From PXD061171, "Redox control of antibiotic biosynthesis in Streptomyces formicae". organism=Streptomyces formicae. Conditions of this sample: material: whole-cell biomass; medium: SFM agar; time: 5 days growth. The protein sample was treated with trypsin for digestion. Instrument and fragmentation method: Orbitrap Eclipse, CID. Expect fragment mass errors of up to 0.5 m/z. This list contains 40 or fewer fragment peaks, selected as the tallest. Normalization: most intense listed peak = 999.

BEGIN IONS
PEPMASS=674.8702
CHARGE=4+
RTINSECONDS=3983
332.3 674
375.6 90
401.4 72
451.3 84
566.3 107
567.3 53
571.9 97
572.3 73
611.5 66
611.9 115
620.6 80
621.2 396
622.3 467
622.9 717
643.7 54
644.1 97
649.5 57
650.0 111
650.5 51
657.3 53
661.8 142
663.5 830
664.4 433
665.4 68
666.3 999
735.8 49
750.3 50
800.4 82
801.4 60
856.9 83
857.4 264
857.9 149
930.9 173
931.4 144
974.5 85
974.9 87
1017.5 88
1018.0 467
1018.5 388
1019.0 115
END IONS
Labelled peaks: 332.3 -> y3 2+ | 375.6 -> y4 2+ | 451.3 -> y1 | 566.3 -> y2 | 567.3 -> y2 iso1 | 622.3 -> b5 2+ | 663.5 -> y3 | 664.4 -> y3 iso1 | 750.3 -> y4 | 800.4 -> b8 2+ | 857.4 -> b10 2+ | 930.9 -> b11 2+ | 974.5 -> b12 2+ | 1018.0 -> b13 2+
Peptide: [+304.2071]-YLTEK[+304.2071]PEEGGFSSPDK[+304.2071]
Reliability: confident, 99%
Elemental formula: C103[13C]21H193N21[15N]6O38
Monoisotopic mass: 2695.4526 Da
Precursor mass error: -0.4 ppm
Intensity explained: 47%
Bonds covered: 8 of 15
Source protein: Nucleoside ABC transporter, periplasmic nucleoside-binding protein (KY5_5017, A0A291QF21)
Neutral mass: 2695.452 Da